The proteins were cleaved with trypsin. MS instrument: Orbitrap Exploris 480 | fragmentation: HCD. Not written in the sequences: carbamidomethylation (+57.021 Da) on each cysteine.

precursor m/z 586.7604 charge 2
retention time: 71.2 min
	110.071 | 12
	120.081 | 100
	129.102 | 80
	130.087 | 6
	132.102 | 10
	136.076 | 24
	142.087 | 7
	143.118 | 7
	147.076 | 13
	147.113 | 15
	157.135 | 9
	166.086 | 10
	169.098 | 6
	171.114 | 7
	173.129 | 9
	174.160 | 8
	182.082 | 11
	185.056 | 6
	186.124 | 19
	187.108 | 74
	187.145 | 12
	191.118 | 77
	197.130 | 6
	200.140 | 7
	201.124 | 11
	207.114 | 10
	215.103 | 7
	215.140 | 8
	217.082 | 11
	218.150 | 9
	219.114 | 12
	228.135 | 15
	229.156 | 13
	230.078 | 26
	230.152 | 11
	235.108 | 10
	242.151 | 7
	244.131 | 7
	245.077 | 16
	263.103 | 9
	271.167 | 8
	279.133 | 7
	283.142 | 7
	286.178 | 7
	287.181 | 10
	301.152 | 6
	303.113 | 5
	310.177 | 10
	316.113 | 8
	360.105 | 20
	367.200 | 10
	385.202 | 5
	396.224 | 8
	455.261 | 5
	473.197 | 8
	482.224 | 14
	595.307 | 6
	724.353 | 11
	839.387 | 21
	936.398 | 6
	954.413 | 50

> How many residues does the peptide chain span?
10 residues in total.

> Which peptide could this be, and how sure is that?
AFDDELDGKY, 99%

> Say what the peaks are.
120.081 = F immonium, 136.076 = Y immonium, 182.082 = y1, 191.118 = a2, 219.114 = b2, 301.152 = int. DGK, 310.177 = y2, 360.105 = int. DDE, 367.200 = y3, 482.224 = y4, 595.307 = y5, 724.353 = y6, 839.387 = y7, 936.398 = y8-H2O, 954.413 = y8

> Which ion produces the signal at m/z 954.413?
The annotation at m/z 954.413 is y8, which stands for the last 8 residues (DDELDGKY), charge 1+.

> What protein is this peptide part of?
Uncharacterized protein isoform X1 (fi17d03, A0A8M2BG04), residues 161 to 170; number of other genes with the same peptide: 1.

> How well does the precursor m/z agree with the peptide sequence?
By calculation the m/z is 586.7589, which means an error of +2.5 ppm.

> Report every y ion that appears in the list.
y1, y2, y3, y4, y5, y6, y7 and y8.